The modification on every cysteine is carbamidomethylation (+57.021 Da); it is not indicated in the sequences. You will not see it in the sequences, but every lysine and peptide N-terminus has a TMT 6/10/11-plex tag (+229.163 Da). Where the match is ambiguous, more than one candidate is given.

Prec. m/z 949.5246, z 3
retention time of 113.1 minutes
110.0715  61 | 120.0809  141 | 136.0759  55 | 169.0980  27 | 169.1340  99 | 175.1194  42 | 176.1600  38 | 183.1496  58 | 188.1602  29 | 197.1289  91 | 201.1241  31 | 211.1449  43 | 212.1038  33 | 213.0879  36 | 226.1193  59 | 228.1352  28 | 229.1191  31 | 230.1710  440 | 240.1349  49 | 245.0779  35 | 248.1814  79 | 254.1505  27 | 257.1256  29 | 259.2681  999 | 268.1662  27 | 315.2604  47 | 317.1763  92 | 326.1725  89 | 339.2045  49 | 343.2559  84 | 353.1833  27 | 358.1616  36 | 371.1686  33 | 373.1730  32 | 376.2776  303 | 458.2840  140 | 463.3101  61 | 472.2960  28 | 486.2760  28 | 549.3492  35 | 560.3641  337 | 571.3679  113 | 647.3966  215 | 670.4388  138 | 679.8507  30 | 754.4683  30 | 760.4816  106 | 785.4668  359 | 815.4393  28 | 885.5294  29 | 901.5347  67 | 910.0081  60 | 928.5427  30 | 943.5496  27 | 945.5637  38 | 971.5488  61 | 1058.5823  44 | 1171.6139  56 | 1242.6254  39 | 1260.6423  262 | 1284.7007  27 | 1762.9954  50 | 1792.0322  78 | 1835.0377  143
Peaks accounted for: 376.2776 is y1 | 463.3101 is y2 | 560.3641 is y3 | 647.3966 is y4 | 760.4816 is y5 | 945.5637 is y7 | 343.2559 is b1 | 458.2840 is b2 | 571.3679 is b3 | 670.4388 is b4 | 928.5427 is y7-NH3 | 1242.6254 is b9-NH3 | 315.2604 is a1 | 257.1256 is int. ANA | 326.1725 is int. PVE | 120.0809 is immonium F | 230.1710 is intact tag
Peptide matches:
1. IDIVNWSSDPVEFVANALSPSK (fairly confident, 90%)
Chemical formula: C124[13C]8H206N28[15N]2O39
Calculated monoisotopic mass: 2845.5268 Da
Error: +8.9 ppm
Matched intensity: 39%
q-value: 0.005
Neutral mass: 2845.552 Da

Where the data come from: The sample material stems from Bacillus subtilis PY79. Experimental condition: strain: PY79; material: mature spores; extract: high pH reversed-phase peptide fraction; fraction: 6. Digestion of the proteins employed trypsin. Instrument = Orbitrap Fusion.